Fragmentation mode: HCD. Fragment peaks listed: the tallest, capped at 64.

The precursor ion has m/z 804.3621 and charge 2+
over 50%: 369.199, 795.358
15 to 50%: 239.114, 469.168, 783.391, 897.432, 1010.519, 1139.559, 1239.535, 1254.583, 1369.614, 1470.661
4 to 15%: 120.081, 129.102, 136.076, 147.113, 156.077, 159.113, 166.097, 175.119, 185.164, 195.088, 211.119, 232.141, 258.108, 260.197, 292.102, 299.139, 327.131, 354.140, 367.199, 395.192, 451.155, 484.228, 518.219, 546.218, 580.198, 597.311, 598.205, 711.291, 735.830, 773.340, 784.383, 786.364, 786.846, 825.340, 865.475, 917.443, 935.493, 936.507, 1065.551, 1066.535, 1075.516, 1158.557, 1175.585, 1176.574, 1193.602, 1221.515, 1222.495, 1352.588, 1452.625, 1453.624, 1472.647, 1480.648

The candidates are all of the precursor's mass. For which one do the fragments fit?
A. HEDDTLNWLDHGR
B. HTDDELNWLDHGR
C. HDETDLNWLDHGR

B; HTDDELNWLDHGR.

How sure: confident, 99%
Peak labels: y1 (175.119), internal-HG (195.088), a2 (211.119), y2 (232.141), b2 (239.114), b3 (354.140), y3 (369.199), b4-H2O (451.155), b4 (469.168), y4 (484.228), b5-H2O (580.198), y5 (597.311), b5 (598.205), b6 (711.291), y12 2+ (735.830), y6 (783.391), precursor-H2O 2+ (795.358), b7 (825.340), y7 (897.432), y8 (1010.519), y9 (1139.559), b10-H2O (1221.515), b10-NH3 (1222.495), b10 (1239.535), y10 (1254.583), y11-NH3 (1352.588), y11 (1369.614), y12-NH3 (1453.624), y12 (1470.661)